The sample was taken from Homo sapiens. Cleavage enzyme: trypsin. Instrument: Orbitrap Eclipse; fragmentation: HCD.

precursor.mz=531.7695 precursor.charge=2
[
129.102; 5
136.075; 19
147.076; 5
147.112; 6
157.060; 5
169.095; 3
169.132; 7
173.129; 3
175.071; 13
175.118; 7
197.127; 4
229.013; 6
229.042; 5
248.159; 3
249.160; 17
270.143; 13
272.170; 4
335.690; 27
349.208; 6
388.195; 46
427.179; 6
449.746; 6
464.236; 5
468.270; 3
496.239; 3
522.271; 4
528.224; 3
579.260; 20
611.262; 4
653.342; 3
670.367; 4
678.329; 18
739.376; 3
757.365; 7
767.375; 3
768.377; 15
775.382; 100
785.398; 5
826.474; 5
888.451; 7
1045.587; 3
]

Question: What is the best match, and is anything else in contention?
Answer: {"SSLPVDDTTK": 0.99}

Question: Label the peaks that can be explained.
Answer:
y1-H2O: 129.10
a2: 147.08
y1: 147.11
b2-H2O: 157.06
int(PV-CO): 169.13
b2: 175.07
int(PV): 197.13
y2: 248.16
b3-H2O: 270.14
y3: 349.21
y7^2+: 388.20
int(PVDD): 427.18
y4: 464.24
y5: 579.26
y6: 678.33
y7-H2O: 757.37
y7: 775.38

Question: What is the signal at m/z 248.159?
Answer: The identity of the m/z 248.159 peak is y2: the last 2 residues (TK), charge 1+.

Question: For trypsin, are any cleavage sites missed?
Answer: None were missed.

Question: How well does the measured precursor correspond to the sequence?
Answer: Using the theoretical m/z of 531.7693, one obtains an error of +0.4 ppm.

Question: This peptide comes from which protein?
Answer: Adenylate kinase isoenzyme 5 (AK5, Q9Y6K8), residues 503 to 512.